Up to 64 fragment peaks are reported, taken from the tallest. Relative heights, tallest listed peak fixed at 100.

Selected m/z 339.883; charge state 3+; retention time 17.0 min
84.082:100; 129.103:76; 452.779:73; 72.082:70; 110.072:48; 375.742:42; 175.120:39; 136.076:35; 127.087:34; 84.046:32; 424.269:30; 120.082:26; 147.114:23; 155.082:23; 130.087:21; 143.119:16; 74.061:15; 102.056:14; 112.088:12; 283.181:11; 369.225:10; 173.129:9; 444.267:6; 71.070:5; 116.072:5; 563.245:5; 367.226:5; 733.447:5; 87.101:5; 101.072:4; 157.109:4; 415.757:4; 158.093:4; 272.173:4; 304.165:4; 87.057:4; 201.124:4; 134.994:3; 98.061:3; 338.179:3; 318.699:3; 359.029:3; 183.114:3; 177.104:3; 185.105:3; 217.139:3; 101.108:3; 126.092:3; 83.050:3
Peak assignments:
ion	m/z
imm. K-NH3	84.082
y8^2	452.779
y6^2	375.742
y1	175.120
y7^2	424.269
a2	143.119
imm. R-NH3	112.088
y7^3	283.181
y3	369.225
y8-NH3^2	444.267
y6-NH3^2	367.226
y6-NH3	733.447
y1-H2O	157.109
y7-NH3^2	415.757
y1-NH3	158.093
y2	272.173
y5-NH3^2	318.699
imm. K	101.108
Candidate: LGPPKRPPR, probability 0.99
Modified residues: none; Theoretical neutral mass: 1016.6243 Da; Share of listed intensity explained: 43%; Bond coverage: 6 of 8; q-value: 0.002; Precursor neutral mass: 1016.627 Da; Residues the ladder does not order: P4-R6

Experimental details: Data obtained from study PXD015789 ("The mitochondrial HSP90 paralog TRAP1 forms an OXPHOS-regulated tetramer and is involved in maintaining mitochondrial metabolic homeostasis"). The specimen is from Homo sapiens. Conditions of this sample: strain: HEK293T; material: mitochondrial lysate pull-down; treatment: bait: TRAP1 wild type. The protein sample was treated with trypsin for digestion. Run on Q Exactive, fragmented with HCD.